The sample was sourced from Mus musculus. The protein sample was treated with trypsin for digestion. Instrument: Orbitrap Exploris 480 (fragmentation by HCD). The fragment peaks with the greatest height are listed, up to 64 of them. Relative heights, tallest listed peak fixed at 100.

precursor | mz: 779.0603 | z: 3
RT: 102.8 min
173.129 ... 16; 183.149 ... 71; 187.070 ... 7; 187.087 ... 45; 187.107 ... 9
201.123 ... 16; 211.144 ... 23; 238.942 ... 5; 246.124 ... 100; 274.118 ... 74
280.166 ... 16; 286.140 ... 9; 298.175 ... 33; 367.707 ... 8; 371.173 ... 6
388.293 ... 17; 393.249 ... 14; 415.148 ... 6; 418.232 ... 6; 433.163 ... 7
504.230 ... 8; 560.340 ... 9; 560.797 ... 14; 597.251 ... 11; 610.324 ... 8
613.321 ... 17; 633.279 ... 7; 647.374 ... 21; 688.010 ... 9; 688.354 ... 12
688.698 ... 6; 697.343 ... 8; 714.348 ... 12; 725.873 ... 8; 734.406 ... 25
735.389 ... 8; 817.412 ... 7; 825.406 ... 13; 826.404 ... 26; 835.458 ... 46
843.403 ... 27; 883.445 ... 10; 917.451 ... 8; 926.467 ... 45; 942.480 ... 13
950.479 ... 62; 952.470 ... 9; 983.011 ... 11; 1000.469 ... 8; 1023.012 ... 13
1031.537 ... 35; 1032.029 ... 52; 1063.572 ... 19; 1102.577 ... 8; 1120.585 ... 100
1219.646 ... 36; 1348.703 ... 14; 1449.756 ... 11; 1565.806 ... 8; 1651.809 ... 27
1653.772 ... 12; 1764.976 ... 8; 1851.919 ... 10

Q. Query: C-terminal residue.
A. That is lysine (K).

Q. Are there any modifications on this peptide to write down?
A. None.

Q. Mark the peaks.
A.
mz,ion
388.293,y3 +LKK
560.340,y5 +GD
647.374,y6 +S
734.406,y7 +S
367.707,y7++
835.458,y8 +T
418.232,y8++
950.479,y9 +D
1063.572,y10 +L
1120.585,y11 +G
560.797,y11++
1219.646,y12 +V
610.324,y12++
1348.703,y13 +E
1449.756,y14 +T
1651.809,y16 +SD
826.404,y16++
1851.919,y18 +SI
926.467,y18++
983.011,y19++ +I
1031.537,y20++ +P
274.118,b2 +SW
371.173,b3 +P
1102.577,y11-H2O
817.412,y16-H2O++
917.451,y18-H2O++
1023.012,y20-NH3++
246.124,a2
173.129,IS-CO internal
183.149,PI-CO internal
201.123,IS internal
211.144,PI internal
280.166,PIS-H2O internal
286.140,EVG internal
298.175,PIS internal
613.321,PISISD internal

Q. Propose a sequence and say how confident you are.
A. SWPISISDTEVGLDTSSGDLKK
Estimated probability: 99%

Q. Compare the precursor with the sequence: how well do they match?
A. Theory gives m/z 779.0603; the error is then 0.0 ppm.

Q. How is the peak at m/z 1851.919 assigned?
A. The signal at m/z 1851.919 corresponds to y18, namely the last 18 residues (SISDTEVGLDTSSGDLKK), charge 1+.

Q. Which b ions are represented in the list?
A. b2 and b3.

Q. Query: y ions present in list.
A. y3, y5, y6, y7, y8, y9, y10, y11, y12, y13, y14, y16, y18, y19 and y20.